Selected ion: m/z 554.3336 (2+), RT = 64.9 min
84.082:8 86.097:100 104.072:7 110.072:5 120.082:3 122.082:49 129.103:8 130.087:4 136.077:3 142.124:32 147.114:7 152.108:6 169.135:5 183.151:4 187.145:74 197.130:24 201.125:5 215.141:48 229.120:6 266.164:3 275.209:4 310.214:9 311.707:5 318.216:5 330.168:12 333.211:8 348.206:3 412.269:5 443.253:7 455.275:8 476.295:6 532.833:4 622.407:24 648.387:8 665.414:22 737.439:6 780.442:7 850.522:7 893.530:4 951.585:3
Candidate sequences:
#1 ITLDPIHK(carb)K: 85%
Formula: C50H86N14O14
Theoretical neutral mass: 1106.6448 Da
Error: +7.1 ppm
Cleavages seen: 6 of 8
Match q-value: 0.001
Precursor neutral mass: 1106.653 Da
Ions assigned: 86.097 -> imm(L/I) | 187.145 -> a2 | 215.141 -> b2 | 197.130 -> b2-H2O | 665.414 -> y5 | 330.168 -> TLD internal | 310.214 -> b3-H2O | 129.103 -> y1-H2O | 648.387 -> y5-NH3 | 84.082 -> imm(K-NH3) | 455.275 -> y3 | 333.211 -> y5²⁺ | 443.253 -> b4 | 147.114 -> y1 | 780.442 -> y6 | 229.120 -> LD internal | 110.072 -> imm(H) | 201.125 -> LD-CO internal | 318.216 -> y2 | 130.087 -> y1-NH3 | 893.530 -> y7 | 348.206 -> PIH internal

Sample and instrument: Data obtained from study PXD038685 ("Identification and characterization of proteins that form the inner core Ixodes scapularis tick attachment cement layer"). Organisms in this study: Ixodes scapularis and Oryctolagus cuniculus. Experimental condition: extract: urea protein extract, trypsin digest. Proteolysis: trypsin. Acquisition was done on Q Exactive HF.